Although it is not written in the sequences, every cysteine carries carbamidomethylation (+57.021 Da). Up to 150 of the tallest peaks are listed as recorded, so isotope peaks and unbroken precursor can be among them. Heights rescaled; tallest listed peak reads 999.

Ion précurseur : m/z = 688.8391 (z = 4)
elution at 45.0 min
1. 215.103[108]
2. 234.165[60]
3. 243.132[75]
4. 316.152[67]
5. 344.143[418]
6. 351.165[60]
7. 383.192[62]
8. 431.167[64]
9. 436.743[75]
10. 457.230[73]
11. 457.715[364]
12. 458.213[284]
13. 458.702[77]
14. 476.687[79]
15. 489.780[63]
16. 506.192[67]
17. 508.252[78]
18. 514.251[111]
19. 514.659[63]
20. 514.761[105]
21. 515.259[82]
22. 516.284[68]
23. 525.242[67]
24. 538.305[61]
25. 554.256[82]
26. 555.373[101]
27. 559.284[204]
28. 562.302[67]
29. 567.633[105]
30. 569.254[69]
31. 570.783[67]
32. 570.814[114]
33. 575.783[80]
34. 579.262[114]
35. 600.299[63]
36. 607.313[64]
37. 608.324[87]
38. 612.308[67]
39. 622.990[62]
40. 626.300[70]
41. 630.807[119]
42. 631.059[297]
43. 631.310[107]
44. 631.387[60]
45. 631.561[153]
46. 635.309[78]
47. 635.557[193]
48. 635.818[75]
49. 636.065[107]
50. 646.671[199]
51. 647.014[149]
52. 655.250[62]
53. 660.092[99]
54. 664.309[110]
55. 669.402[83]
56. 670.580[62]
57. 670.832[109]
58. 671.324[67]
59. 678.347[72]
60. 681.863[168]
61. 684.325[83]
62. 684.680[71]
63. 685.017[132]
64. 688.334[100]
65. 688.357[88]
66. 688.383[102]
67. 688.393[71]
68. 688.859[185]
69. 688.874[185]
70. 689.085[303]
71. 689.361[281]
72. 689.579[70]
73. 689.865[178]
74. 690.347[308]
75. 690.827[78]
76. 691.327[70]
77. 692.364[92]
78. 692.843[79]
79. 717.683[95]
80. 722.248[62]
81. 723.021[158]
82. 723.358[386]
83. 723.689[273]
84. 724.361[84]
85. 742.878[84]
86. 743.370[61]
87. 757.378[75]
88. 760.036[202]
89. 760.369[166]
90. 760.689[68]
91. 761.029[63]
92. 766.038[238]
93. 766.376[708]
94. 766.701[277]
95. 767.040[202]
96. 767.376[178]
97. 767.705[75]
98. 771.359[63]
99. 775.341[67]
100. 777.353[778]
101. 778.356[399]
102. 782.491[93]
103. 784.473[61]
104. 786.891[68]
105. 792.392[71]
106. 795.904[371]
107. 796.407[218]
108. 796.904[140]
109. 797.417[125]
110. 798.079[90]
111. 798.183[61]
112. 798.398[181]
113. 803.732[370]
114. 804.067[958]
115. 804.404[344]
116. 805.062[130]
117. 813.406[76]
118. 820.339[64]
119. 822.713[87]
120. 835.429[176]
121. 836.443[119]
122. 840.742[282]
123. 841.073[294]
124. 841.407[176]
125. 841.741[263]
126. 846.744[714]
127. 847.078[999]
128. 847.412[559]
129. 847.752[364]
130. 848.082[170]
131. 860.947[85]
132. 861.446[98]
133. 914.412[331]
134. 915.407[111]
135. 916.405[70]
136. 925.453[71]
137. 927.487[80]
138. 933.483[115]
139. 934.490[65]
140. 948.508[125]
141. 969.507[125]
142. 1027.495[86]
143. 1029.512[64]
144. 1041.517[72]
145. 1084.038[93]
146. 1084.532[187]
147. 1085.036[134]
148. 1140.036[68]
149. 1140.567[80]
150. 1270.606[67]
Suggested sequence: DVEIEDDAFKHIEAIIHSMTPGER [very likely]
Mods: none
Intensity explained: 46%
Neutral mass: 2751.327 Da
Order not shown by the fragments: D1-V2, D7-A8, F9-K10, H11-I12, S18-M19, T20-R24
What each peak is: y5 (559.28) | y7 (777.35) | y8 (914.41) | y8^2 (457.72) | y9 (1027.50) | y9^2 (514.25) | y10 (1140.57) | y12^2 (670.83) | y14^2 (795.90) | y16^2 (933.48) | y18^3 (684.68) | y19^2 (1084.04) | y19^3 (723.02) | y20^3 (766.04) | y21^3 (803.73) | y22^3 (846.74) | y22^4 (635.31) | b2 (215.10) | b3 (344.14) | b4 (457.23) | b13^2 (771.36) | y14-H2O^2 (786.89) | y20-NH3^2 (1140.04) | a3 (316.15) | p-H2O^4 (684.33) | y8^2+i (458.21) | y22^4+i (635.56) | y18^3+i (685.02) | y19^3+i (723.36) | y19^3+2i (723.69) | y7+i (778.36) | y14^2+i (796.41) | y14^2+2i (796.90) | y21^3+i (804.07) | y21^3+2i (804.40) | y22^3+i (847.08) | y22^3+2i (847.41) | y22^3+3i (847.75) | y19^2+i (1084.53) | y19^2+2i (1085.04)

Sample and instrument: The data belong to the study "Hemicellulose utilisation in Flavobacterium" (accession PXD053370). Species sampled: Flavobacterium sp. F52. Cultures harvested at mid-late growth, lysed by boiling in LDS buffer, single SDS-PAGE gel band excised, reduced/alkylated, trypsin digested; nanoLC-ESI-MS/MS on Orbitrap Fusion, 60 min gradient, 25 cm column; MaxQuant LFQ. Sample conditions: strain: DSM2064 (UW101); material: whole cells; medium: minimal A medium with xyloglucan. The peptides come from proteins digested with trypsin. Measurements were performed with Orbitrap Fusion as the instrument.